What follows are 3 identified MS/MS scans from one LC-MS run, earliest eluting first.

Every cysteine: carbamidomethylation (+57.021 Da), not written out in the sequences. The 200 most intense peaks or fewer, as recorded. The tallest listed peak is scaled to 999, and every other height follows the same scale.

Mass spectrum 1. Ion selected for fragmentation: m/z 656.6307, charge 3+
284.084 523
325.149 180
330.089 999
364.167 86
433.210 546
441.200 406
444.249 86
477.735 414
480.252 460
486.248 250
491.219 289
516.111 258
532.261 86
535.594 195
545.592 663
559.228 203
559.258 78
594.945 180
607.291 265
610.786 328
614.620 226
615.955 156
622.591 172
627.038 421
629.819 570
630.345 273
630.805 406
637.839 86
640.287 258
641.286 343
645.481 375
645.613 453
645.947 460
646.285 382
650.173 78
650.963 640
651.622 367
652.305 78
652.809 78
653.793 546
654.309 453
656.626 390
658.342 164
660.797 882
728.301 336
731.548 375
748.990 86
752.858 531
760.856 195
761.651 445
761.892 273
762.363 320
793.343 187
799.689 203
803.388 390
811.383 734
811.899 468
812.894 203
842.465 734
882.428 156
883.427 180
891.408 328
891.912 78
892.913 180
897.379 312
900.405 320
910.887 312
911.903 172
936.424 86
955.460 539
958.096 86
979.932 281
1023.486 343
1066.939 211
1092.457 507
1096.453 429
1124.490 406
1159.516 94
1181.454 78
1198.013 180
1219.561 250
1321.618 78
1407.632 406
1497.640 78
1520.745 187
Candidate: WCTISTHEANKCASFR
Confidence: 99%
Error: -3.8 ppm
Share of listed intensity explained: 23%
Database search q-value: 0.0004
Peak annotations: 660.797 y11++; 811.383 y14++; 650.963 parent-NH3+++; 433.210 y7-NH3++; 480.252 y4; 1407.632 y12; 656.626 parent+++; 891.408 y15++; 897.379 b15++; 640.287 y5; 1219.561 y10; 760.856 y13++; 1520.745 y13; 882.428 y7; 936.424 y8-NH3; 652.305 y11-NH3++; 652.809 y11-NH3++ M+1; 891.912 y15++ M+1

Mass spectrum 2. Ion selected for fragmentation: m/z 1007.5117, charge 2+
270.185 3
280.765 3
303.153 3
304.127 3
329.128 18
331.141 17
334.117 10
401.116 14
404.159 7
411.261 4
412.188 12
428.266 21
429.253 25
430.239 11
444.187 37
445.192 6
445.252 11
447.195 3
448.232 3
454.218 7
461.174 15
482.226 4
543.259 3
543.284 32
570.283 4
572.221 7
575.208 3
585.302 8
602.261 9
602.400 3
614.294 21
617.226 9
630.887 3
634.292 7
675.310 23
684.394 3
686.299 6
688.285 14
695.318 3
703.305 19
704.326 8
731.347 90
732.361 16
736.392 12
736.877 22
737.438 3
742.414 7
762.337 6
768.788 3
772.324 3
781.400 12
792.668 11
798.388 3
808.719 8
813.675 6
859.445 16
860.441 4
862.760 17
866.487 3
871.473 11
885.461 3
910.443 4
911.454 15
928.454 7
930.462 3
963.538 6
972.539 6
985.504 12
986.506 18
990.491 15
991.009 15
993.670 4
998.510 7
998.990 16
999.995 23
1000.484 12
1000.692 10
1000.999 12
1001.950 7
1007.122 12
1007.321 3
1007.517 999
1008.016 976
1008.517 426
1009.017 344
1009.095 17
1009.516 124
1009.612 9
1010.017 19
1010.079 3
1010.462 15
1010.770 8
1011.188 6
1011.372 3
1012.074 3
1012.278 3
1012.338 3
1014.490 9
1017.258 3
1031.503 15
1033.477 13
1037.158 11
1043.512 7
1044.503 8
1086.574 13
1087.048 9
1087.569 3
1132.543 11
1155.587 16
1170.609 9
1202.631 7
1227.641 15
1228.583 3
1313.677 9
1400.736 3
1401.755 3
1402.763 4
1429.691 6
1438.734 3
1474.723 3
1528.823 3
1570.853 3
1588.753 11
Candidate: [+42.0106]-ACGLVASNLNLKPGECLR
Confidence: 99%
Error: -2.3 ppm
Share of listed intensity explained: 76%
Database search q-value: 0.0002
Protein: Galectin-1 (LGALS1, P81184)
Residues: 2-19
Protein's organism: Ovis aries
Peak annotations: 1007.517 parent++; 1008.016 parent++ M+1; 1008.517 parent++ M+2; 1009.017 parent++ M+3; 731.347 y6; 444.187 b4; 614.294 b6; 331.141 int CGL; 859.445 y7; 998.990 parent-NH3++; 1155.587 b11; 911.454 b17-H2O++; 1086.574 y9; 736.392 y13++; 1313.677 y11; 928.454 b9; 634.292 y5; 998.510 parent-H2O++; 445.192 b4 M+1; 972.539 y8; 910.443 b9-H2O; 448.232 y3; 1087.569 y9 M+1; 1570.853 y14; 543.259 b5; 1400.736 y12

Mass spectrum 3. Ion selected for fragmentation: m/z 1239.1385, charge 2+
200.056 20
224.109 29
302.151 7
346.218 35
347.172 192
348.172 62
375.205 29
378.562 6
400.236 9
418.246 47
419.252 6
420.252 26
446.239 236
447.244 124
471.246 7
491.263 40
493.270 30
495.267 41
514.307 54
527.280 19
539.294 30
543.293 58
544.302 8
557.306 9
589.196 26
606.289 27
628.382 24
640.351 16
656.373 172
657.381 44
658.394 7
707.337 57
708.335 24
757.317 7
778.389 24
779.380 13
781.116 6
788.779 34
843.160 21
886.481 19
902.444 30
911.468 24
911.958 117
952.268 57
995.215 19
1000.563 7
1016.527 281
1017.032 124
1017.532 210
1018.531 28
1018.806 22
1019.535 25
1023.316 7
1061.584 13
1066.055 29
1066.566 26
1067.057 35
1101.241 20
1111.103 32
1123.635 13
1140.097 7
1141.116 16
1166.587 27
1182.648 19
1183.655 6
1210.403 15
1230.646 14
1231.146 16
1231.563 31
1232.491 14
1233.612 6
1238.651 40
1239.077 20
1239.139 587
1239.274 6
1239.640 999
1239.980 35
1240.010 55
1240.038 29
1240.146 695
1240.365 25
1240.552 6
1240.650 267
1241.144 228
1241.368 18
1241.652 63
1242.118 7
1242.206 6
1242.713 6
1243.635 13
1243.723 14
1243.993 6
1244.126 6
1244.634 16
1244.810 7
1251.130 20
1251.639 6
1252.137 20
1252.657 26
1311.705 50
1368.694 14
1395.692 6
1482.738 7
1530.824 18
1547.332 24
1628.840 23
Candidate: AQFVPLPGSVSVEFAVAATDCIAK
Confidence: 90%
Error: -1.9 ppm
Share of listed intensity explained: 58%
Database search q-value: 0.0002
Peak annotations: 1239.640 parent++ M+1; 1239.139 parent++; 1016.527 y20++; 446.239 b4; 1017.532 y20++ M+2; 347.172 b3; 656.373 b6; 447.244 b4 M+1; 1017.032 y20++ M+1; 348.172 b3 M+1; 543.293 b5; 707.337 y6; 1311.705 b13; 418.246 a4; 657.381 b6 M+1; 491.263 y4; 902.444 y18-H2O++; 375.205 int QFV; 1066.055 y21++; 606.289 y5; 1166.587 y11; 1066.566 y21++ M+1; 708.335 y6 M+1; 628.382 a6; 778.389 y7; 911.468 y18++; 1628.840 b16; 1182.648 b12; 527.280 int PGSVSV; 1231.146 parent-NH3++ M+1; 1230.646 parent-NH3++; 419.252 a4 M+1; 1183.655 b12 M+1

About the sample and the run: The sample was obtained from Ovis aries. Protease: trypsin. Spectrometer: timsTOF Pro.